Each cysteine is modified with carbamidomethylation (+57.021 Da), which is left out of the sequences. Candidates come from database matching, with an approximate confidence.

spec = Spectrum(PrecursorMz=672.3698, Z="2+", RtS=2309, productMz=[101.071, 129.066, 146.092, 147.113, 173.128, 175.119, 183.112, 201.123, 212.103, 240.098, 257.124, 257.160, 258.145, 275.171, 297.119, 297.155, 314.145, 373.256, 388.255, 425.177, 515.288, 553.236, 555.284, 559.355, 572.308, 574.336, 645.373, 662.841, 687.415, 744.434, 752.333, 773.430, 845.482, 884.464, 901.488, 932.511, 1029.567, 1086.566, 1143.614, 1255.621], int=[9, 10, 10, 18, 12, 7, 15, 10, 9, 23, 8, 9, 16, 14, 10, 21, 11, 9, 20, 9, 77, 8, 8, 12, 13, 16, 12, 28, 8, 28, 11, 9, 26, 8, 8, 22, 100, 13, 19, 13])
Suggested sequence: VTNPSTGQSVVVR
How sure: 99%
Formula: C56H98N18O20; Precursor mass error: +3.4 ppm; Matched intensity: 59%; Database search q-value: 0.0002; Protein match: Barwin domain-containing protein (AXG93_673s1200, A0A176WJW5); Position in protein: 88-100; Taxon: Marchantia polymorpha; Order taken from the database: V1-T2, S9-V10
Fragment ions: 175.119 -> y1 +R; 373.256 -> y3 +VV; 559.355 -> y5 +SV; 687.415 -> y6 +Q; 744.434 -> y7 +G; 845.482 -> y8 +T; 932.511 -> y9 +S; 1029.567 -> y10 +P; 515.288 -> y10^2; 1143.614 -> y11 +N; 572.308 -> y11^2; 201.123 -> b2 +VT; 257.160 -> y2-17; 183.112 -> b2-18; 297.155 -> b3-18; 173.128 -> a2; 212.103 -> internal NP; 101.071 -> Q immonium
Likely co-fragmented peptide: QQGQQQAWLQK, 2+, precursor 671.85. Ions: 147.113 -> y1; 257.124 -> b2; 275.171 -> y2; 314.145 -> b3; 388.255 -> y3; 574.336 -> y4; 645.373 -> y5; 773.430 -> y6; 901.488 -> y7; 1086.566 -> y9

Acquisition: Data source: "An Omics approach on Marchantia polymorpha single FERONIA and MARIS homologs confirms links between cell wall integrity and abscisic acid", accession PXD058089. The sample was obtained from Marchantia polymorpha. The sample: run type: fraction series; material: thallus with rhizoids; pooled conditions: Tak-1, Tak-2, Mpfer-1, Mpmri-1; extract: strong cation exchange fractionation; fraction: SCX fraction 6. Proteolysis was carried out with trypsin. Fragmentation by HCD; spectra measured on Q Exactive Plus.